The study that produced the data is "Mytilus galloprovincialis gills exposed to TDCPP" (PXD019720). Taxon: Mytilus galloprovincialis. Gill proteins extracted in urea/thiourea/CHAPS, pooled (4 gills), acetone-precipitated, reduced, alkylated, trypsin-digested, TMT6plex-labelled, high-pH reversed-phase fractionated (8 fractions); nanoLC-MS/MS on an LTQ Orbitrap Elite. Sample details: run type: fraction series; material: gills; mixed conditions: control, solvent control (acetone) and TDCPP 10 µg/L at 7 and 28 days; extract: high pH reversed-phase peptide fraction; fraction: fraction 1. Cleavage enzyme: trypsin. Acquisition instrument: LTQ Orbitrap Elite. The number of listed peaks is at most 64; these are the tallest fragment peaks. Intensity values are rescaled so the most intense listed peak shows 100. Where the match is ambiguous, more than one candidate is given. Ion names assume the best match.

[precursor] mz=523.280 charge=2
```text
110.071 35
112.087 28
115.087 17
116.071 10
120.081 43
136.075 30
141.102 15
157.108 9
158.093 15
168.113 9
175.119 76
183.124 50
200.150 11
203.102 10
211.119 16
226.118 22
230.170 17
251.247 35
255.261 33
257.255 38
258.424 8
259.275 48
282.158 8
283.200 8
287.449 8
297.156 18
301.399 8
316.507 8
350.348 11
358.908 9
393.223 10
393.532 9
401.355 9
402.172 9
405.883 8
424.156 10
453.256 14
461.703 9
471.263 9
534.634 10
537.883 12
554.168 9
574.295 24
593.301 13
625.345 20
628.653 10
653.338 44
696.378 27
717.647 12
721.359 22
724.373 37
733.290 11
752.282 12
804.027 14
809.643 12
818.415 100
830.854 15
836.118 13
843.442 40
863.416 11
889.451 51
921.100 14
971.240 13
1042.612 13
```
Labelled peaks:
175.119 y1
393.223 y3
593.301 y5
297.156 y5(2+)
721.359 y6
818.415 y7
889.451 y8
453.256 b4
653.338 b6
724.373 b7
157.108 y1-H2O
158.093 y1-NH3
211.119 b2-NH3
200.150 a2
625.345 a6
696.378 a7
112.087 immonium R-NH3
120.081 immonium F
Assignment: RAPQAEAFR
How sure: 0.99
Modified residues: none
Chemical formula: C45H72N16O13
Monoisotopic mass: 1044.5465 Da
Bond coverage: 7 of 8
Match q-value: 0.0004
Protein: Collagen, type V/XI/XXIV/XXVII, alpha (MGAL_10B040765, A0A8B6G747)
Position in protein: 254-262
Observed mass: 1044.545 Da